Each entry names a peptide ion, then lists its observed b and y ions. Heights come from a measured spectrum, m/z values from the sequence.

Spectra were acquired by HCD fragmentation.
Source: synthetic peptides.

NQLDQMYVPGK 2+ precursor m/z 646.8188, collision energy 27
147.113 32 y1
204.134 4 y2
243.109 33 b2
301.187 100 y3
356.193 10 b3
400.255 12 y4
563.319 3 y5
694.359 5 y6
730.319 3 b6
822.418 9 y7
893.382 4 b7
937.445 20 y8
992.451 7 b8
1050.529 27 y9

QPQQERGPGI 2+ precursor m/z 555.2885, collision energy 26
132.102 16 y1
226.119 6 b2
286.176 43 y3
343.198 36 y4
354.177 28 b3
378.704 5 y7(2+)
442.733 34 y8(2+)
489.741 20 b9(2+)
491.259 28 y9(2+)
499.299 87 y5
628.341 100 y6
756.400 74 y7
767.379 2 b6
884.458 47 y8
981.511 4 y9

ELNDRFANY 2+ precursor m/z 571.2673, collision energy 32
182.081 49 y1
243.134 10 b2
296.124 17 y2
357.177 1 b3
367.161 1 y3
514.230 1 y4
628.305 11 b5
670.331 13 y5
775.373 8 b6
785.358 20 y6
846.410 27 b7
899.401 100 y7
960.453 27 b8
1012.485 5 y8